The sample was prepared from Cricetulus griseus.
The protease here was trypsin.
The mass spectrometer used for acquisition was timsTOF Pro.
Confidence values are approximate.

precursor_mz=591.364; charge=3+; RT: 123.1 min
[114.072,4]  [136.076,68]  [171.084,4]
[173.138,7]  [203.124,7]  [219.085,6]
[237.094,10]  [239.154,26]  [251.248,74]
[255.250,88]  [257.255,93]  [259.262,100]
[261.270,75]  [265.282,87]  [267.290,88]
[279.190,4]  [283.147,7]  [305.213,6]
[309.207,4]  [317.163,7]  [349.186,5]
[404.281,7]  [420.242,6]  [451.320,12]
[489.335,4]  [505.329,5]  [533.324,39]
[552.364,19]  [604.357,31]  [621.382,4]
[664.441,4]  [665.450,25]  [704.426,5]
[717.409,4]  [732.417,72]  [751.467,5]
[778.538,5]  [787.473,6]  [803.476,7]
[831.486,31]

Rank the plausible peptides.
- [TMTpro]-VEAQVYILTK[TMTpro], probability 99%

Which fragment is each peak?
imm(Y)	136.076
tag ion	305.213
b_1+	404.281
y_1+	451.320
a_2+	505.329
b_2+	533.324
y_2+	552.364
b_3+	604.357
y_3+	665.450
a_4+	704.426
b_4+	732.417
y_4+	778.538
b_5+	831.486

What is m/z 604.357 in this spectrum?
Ion b_3+ is the peak at m/z 604.357: the first 3 residues (VEA), charge 1+.

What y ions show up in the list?
y1, y2, y3 and y4.

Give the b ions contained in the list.
b1, b2, b3, b4 and b5.

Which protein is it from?
Tripartite motif-containing protein 67 (I79_002296, G3GX09), residues 842 to 851 (other genes whose proteins hold it: 2).